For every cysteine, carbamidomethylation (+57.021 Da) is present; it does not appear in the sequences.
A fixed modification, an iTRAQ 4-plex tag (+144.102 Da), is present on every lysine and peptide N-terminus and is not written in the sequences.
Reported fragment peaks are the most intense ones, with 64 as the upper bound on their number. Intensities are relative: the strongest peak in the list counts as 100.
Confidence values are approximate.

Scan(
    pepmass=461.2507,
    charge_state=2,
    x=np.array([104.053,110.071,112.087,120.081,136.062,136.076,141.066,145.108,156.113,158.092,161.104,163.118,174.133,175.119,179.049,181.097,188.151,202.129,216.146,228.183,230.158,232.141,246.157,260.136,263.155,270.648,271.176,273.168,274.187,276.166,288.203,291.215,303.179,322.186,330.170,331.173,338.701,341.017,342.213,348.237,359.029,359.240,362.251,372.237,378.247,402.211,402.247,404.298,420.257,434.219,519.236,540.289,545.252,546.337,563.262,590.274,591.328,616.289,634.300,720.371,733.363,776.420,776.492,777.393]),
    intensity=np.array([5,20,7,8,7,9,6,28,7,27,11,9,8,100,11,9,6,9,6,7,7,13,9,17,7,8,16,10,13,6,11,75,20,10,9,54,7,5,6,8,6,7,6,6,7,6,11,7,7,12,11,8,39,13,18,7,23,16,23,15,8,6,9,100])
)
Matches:
* GEMTALR, probable, 95%
Formula: C35[13C]3H68N11[15N]O12S | Calculated monoisotopic mass: 920.4871 Da | Error: -0.3 ppm | Intensity explained: 45% | Bonds covered: 5 of 6 | Protein match: Cytoplasmic dynein 1 heavy chain 1 (Dync1h1, Q9JHU4) | Protein positions: 2171-2177 | Organism: Mus musculus | Order not fixed by the main ion series: M3-T4
Peaks accounted for: 104.053 = imm. M, 112.087 = imm. R-NH3, 145.108 = whole tag, 158.092 = y1-NH3, 174.133 = a1, 175.119 = y1, 202.129 = b1, 271.176 = y2-NH3, 288.203 = y2, 303.179 = a2, 331.173 = b2, 342.213 = y3-NH3, 359.240 = y3, 434.219 = a3, 545.252 = b4-H2O, 563.262 = b4, 591.328 = y5, 616.289 = b5-H2O, 634.300 = b5, 720.371 = y6

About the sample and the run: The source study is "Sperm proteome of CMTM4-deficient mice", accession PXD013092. Sample origin: Mus musculus. Sample details: material: sperm; itraq mix: Cmtm4 knockout and wild type. The digestion used trypsin. The experiment used Q Exactive as its mass spectrometer.